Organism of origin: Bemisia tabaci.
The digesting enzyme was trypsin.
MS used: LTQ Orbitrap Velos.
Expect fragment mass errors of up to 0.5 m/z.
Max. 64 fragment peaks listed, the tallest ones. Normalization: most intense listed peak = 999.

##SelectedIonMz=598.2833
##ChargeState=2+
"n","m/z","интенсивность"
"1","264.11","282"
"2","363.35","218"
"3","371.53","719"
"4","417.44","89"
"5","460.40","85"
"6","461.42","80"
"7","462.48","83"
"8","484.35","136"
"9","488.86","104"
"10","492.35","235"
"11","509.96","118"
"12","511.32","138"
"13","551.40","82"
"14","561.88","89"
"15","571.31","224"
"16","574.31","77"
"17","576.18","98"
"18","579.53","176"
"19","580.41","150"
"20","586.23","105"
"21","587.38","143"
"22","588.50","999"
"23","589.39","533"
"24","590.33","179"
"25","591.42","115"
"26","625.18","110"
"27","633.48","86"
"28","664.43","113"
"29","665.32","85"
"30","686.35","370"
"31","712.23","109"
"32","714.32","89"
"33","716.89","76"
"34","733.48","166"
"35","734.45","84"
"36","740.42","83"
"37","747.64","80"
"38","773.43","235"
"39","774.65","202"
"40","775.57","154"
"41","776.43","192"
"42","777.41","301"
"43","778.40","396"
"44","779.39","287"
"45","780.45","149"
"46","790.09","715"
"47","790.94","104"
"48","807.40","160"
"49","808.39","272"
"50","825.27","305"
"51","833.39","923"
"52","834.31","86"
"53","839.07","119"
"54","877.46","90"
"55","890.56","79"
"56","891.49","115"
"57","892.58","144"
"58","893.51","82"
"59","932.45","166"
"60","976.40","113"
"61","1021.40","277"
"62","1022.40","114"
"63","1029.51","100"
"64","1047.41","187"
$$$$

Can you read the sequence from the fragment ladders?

In neutral form, the 2+ precursor at m/z 598.2833 has a mass of 1194.552 Da.

y ladder from the C-terminus, baseline water + proton = 19.018:
y 484.35: +465.33 = residues left unassigned
y 571.31: +86.96 = S
y 686.35: +115.04 = D
y 833.39: +147.04 = F
y 932.45: +99.06 = V
From the last y ion up to MH+: 263.11 = a gap consistent with C(+45.99) + N

b-ion series, N-terminus onward, starting at 1.007 (a proton):
b2 264.11: +263.10 = a gap consistent with C(+45.99) + N
b 625.18: +361.07 = residues left unassigned
b 712.23: +87.05 = S
b 825.27: +113.04 = L/I
b 1021.40: +196.13 = a gap consistent with P + V
Interval from the last b ion to the full peptide (MH+ less H2O): 156.15 = R

The steps fix (263.10 Da)VFDSL(196.13 Da)R, where a mass stands for residues that they leave open. L = Leu or Ile.

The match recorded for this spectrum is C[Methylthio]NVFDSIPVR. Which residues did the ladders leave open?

263.10 Da is C[Methylthio]N, whose residues add up to 263.040.
196.13 Da is PV, whose residues add up to 196.121.
Peptide mass: 1194.553 Da (calculated).

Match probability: 99%
Fragment annotation: 264.11: b2, 417.44: y7 2+, 484.35: y4, 571.31: y5, 625.18: b5, 686.35: y6, 712.23: b6, 825.27: b7, 833.39: y7, 834.31: y7 13C, 932.45: y8, 1021.40: b9, 1022.40: b9 13C, 1029.51: y9-NH3